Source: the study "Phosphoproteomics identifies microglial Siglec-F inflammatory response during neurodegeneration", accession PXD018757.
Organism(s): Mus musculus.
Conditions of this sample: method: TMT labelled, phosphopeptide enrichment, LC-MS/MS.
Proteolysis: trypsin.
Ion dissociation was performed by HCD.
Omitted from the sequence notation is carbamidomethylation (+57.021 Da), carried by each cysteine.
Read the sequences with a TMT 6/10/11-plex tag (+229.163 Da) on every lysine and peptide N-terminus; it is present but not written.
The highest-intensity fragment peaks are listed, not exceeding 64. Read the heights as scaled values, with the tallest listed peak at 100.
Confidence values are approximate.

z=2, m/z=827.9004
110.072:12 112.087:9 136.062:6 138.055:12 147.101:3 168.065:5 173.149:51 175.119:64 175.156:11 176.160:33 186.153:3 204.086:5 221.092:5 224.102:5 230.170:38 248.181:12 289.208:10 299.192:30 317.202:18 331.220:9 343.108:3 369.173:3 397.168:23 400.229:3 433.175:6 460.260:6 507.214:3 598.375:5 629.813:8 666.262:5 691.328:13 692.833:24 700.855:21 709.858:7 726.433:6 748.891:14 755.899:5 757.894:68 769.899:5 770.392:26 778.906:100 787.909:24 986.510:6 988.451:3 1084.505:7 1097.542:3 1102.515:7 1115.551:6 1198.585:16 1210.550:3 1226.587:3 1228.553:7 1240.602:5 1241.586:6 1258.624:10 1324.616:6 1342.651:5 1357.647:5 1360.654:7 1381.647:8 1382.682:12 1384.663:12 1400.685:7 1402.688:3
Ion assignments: 112.087 immonium R-NH3 | 175.119 y1 | 230.170 cleaved tag | 331.220 y2 | 369.173 a1 | 397.168 b1 | 460.260 y3 | 629.813 y10^2+ | 778.906 parent-H3PO4^2+ | 1097.542 b8-H3PO4 | 1226.587 b9-H3PO4 | 1240.602 y10-H2O | 1241.586 y10-NH3 | 1258.624 y10 | 1382.682 b10-H3PO4
Best candidate: S[Phospho]PLAQMEEERR - 0.90
PTMs: phosphorylation on S1 | Calculated monoisotopic mass: 1653.7749 Da | Error: +6.9 ppm | Explained intensity: 35% | Backbone bonds with an ion: 4 of 10 | Organism: Mus musculus | Measured neutral mass: 1653.786 Da | Stretches of unproven order: P2-E8